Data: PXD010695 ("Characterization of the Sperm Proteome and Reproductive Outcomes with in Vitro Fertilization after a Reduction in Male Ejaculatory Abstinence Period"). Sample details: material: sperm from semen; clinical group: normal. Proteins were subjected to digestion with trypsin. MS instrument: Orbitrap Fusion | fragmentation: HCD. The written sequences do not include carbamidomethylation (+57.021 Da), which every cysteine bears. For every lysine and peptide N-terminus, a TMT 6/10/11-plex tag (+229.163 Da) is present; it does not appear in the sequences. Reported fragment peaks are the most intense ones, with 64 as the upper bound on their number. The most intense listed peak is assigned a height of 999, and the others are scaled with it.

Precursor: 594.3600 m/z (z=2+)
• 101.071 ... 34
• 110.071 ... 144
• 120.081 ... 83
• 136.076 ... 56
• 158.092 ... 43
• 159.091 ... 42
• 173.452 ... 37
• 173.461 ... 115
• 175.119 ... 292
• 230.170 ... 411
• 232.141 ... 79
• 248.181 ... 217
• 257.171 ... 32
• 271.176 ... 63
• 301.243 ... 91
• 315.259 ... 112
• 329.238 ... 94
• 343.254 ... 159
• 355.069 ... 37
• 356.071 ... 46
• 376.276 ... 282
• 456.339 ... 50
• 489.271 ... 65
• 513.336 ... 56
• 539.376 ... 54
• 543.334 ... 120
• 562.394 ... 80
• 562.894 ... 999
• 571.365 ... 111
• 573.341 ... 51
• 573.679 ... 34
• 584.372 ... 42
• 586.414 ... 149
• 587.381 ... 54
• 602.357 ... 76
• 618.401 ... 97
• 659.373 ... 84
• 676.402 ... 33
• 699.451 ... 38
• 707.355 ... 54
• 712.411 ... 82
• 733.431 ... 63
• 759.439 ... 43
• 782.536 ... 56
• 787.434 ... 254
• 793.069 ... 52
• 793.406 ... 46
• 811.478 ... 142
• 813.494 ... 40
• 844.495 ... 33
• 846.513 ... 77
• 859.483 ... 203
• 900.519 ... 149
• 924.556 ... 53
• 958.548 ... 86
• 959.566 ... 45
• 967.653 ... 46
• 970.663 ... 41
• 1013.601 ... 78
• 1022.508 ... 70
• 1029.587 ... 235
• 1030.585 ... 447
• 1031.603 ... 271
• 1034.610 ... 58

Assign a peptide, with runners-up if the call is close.
VCIGQILR
Chance of being right: 99%
Close rivals: n/a

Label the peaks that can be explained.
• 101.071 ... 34 immonium Q
• 110.071 ... 144 ?
• 120.081 ... 83 ?
• 136.076 ... 56 ?
• 158.092 ... 43 y_1-17
• 159.091 ... 42 ?
• 173.452 ... 37 ?
• 173.461 ... 115 ?
• 175.119 ... 292 y_1
• 230.170 ... 411 tag ion
• 232.141 ... 79 ?
• 248.181 ... 217 ?
• 257.171 ... 32 ?
• 271.176 ... 63 y_2-17
• 301.243 ... 91 a_1
• 315.259 ... 112 ?
• 329.238 ... 94 b_1
• 343.254 ... 159 ?
• 355.069 ... 37 ?
• 356.071 ... 46 ?
• 376.276 ... 282 ?
• 456.339 ... 50 ?
• 489.271 ... 65 b_2
• 513.336 ... 56 ?
• 539.376 ... 54 ?
• 543.334 ... 120 ?
• 562.394 ... 80 ?
• 562.894 ... 999 ?
• 571.365 ... 111 ?
• 573.341 ... 51 ?
• 573.679 ... 34 ?
• 584.372 ... 42 ?
• 586.414 ... 149 ?
• 587.381 ... 54 ?
• 602.357 ... 76 b_3
• 618.401 ... 97 ?
• 659.373 ... 84 b_4
• 676.402 ... 33 ?
• 699.451 ... 38 y_6
• 707.355 ... 54 ?
• 712.411 ... 82 ?
• 733.431 ... 63 ?
• 759.439 ... 43 a_5
• 782.536 ... 56 ?
• 787.434 ... 254 b_5
• 793.069 ... 52 ?
• 793.406 ... 46 ?
• 811.478 ... 142 ?
• 813.494 ... 40 ?
• 844.495 ... 33 ?
• 846.513 ... 77 ?
• 859.483 ... 203 y_7
• 900.519 ... 149 b_6
• 924.556 ... 53 ?
• 958.548 ... 86 ?
• 959.566 ... 45 ?
• 967.653 ... 46 ?
• 970.663 ... 41 ?
• 1013.601 ... 78 b_7
• 1022.508 ... 70 ?
• 1029.587 ... 235 ?
• 1030.585 ... 447 ?
• 1031.603 ... 271 ?
• 1034.610 ... 58 ?

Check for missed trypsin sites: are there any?
No, none.

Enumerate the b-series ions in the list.
b1, b2, b3, b4, b5, b6 and b7.

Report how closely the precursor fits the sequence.
That is an error of -0.4 ppm, since the calculated m/z is 594.3602.

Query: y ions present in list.
y1, y6 and y7.